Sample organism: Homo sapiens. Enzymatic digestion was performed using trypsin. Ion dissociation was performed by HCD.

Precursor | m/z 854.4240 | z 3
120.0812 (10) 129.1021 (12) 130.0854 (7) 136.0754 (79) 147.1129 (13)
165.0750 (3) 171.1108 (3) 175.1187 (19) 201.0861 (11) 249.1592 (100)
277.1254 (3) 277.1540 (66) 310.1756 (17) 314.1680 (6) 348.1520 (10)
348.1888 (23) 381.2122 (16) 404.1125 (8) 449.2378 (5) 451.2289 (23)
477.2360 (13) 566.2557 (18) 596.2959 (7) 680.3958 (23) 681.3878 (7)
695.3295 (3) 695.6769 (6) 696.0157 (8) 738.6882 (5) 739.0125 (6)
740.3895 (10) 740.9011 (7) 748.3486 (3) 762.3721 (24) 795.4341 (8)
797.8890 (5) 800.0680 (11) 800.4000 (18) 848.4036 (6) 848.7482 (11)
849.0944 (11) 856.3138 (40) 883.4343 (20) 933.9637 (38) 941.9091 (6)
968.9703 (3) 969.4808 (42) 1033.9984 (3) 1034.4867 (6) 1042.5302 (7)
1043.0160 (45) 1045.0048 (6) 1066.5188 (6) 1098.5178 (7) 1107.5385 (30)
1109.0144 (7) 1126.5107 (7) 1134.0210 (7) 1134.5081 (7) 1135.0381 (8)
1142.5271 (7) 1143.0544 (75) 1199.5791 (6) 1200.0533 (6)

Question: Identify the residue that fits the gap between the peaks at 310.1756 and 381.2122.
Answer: The separation is 71.0366, consistent with alanine (A) at residue mass 71.0371.

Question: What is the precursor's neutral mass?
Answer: Neutral mass: 2560.250 Da; formula: (m/z − 1.00728) × 3.

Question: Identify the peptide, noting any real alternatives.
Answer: YLAEFATGNDRKEAAEN(deam)SLVAYK
ID confidence: high, 98%
Alternative assignments: none

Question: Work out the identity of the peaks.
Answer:
249.16: a2
136.08: Imm-Y
1143.05: y21++
277.15: b2
1043.02: y19++
969.48: y18++
933.96: y17++
1107.54: y20++
762.37: y21+++
348.19: b3
680.40: y6
883.43: y16++
800.40: y22+++ isotope
310.18: y2
381.21: y3
477.24: b4
147.11: y1
129.10: y1-H2O
201.09: int(AE)
800.07: y22+++
848.75: precursor-NH3+++
740.39: y13++
348.15: int(AEF)
120.08: Imm-F
795.43: y7
1098.52: y20-H2O++
130.09: y1-NH3
1034.49: y19-NH3++
848.40: precursor-H2O+++
1199.58: y22++
314.17: int(LAE)
738.69: y20+++
449.24: a4
695.33: b6
171.11: int(VA)
1034.00: y19-H2O++
748.35: b13++